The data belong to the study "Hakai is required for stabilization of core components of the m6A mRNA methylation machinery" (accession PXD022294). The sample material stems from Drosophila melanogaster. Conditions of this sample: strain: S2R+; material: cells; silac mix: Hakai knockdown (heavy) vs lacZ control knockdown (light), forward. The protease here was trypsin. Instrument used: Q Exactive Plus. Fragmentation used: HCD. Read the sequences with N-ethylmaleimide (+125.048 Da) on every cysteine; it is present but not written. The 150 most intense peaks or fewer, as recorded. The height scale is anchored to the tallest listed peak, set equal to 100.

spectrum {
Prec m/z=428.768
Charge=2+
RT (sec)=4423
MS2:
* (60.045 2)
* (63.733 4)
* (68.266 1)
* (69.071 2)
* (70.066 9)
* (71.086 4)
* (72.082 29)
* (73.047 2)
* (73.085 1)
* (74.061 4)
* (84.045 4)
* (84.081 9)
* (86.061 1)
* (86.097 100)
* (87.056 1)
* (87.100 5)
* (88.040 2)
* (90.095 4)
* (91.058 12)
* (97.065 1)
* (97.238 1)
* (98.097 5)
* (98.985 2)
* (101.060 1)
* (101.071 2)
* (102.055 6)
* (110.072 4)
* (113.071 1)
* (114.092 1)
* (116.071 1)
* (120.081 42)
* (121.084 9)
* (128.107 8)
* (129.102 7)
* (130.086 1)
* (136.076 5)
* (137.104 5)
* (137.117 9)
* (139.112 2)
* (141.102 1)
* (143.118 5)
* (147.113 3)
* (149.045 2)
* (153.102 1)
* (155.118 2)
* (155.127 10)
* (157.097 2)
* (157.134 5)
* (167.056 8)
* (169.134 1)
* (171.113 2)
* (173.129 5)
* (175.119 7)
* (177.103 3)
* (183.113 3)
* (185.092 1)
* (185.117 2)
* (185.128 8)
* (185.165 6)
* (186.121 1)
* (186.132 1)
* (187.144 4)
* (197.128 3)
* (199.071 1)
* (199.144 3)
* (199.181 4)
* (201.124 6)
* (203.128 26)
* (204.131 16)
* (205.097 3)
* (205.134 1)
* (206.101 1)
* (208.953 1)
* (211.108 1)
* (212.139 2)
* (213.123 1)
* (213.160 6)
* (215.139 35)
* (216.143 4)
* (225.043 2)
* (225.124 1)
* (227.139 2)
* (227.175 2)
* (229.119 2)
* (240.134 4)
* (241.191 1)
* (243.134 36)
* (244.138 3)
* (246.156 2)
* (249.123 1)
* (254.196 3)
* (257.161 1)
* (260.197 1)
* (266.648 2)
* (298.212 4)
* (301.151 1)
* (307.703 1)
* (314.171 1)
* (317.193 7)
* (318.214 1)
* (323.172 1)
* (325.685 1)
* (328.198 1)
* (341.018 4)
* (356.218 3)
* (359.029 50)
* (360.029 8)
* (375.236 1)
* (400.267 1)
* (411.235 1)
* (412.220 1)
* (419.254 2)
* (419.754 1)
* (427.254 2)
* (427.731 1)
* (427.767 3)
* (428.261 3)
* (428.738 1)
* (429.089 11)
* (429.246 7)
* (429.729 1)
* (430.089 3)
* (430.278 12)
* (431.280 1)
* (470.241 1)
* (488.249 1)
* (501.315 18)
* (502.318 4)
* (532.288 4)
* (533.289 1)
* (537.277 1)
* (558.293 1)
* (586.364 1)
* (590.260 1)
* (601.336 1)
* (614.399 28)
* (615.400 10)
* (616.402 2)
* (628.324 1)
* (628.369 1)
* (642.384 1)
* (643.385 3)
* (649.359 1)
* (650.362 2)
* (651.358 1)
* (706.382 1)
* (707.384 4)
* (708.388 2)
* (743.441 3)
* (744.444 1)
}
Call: LQ(deam)LALAAR
Certainty: 98%
Chemical formula: C38H69N11O11
Calculated monoisotopic mass: 855.5178 Da
Matched intensity: 35%
Bonds covered: 6 of 7
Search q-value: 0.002
Observed mass: 855.521 Da
Residues the ladder does not order: A4-L5
Identified fragments: [(86.10, "imm L/I"), (87.10, "imm L/I M+1"), (175.12, "y1"), (215.14, "a2"), (216.14, "a2 M+1"), (225.12, "b2-H2O"), (243.13, "b2"), (244.14, "b2 M+1"), (246.16, "y2"), (298.21, "LAL internal"), (307.70, "y6²⁺"), (314.17, "Q(deam)LA internal"), (317.19, "y3"), (356.22, "b3"), (427.25, "Q(deam)LAL internal"), (501.32, "y5"), (502.32, "y5 M+1"), (614.40, "y6"), (615.40, "y6 M+1"), (616.40, "y6 M+2"), (743.44, "y7"), (744.44, "y7 M+1")]